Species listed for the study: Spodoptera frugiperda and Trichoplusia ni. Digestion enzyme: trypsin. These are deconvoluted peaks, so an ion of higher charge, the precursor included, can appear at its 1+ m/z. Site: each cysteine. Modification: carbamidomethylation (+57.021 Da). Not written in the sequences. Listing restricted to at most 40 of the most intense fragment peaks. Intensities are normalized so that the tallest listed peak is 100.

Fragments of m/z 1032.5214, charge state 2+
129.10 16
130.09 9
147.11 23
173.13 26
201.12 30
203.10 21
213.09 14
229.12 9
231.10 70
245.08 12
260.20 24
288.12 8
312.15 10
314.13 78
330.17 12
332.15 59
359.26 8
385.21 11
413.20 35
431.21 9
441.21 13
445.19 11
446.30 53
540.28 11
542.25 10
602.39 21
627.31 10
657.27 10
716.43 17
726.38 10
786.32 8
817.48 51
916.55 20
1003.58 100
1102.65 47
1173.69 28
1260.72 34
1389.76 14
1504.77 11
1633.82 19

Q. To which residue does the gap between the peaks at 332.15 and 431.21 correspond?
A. Gap of 99.06 observed, consistent with residue mass 99.07 for valine (V).

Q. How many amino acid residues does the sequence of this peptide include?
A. The peptide is 20 residues long.

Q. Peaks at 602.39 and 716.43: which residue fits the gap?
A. With a residue mass of 114.04, asparagine (N) matches the gap of 114.04.

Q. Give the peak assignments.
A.
mz,ion
129.10,y1-H2O+
130.09,y1-NH3+
147.11,y1+
173.13,internal TV-CO
201.12,internal TV
203.10,a2+
213.09,b2-H2O+
229.12,internal VE
231.10,b2+
245.08,internal ED
260.20,y2+
288.12,internal ESA
312.15,internal ETV-H2O
314.13,b3-H2O+
330.17,internal ETV
332.15,b3+
359.26,y3+
413.20,b4-H2O+
431.21,b4+
445.19,internal TVED
446.30,y4+
542.25,b5-H2O+
602.39,y6+
657.27,b6-H2O+
716.43,y7+
786.32,b7-H2O+
817.48,y8+
916.55,y9+
1003.58,y10+
1102.65,y11+
1173.69,y12+
1260.72,y13+
1389.76,y14+
1504.77,y15+
1633.82,y16+

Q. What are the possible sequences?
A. TETVEDESAVSVTNGVSVIK 99%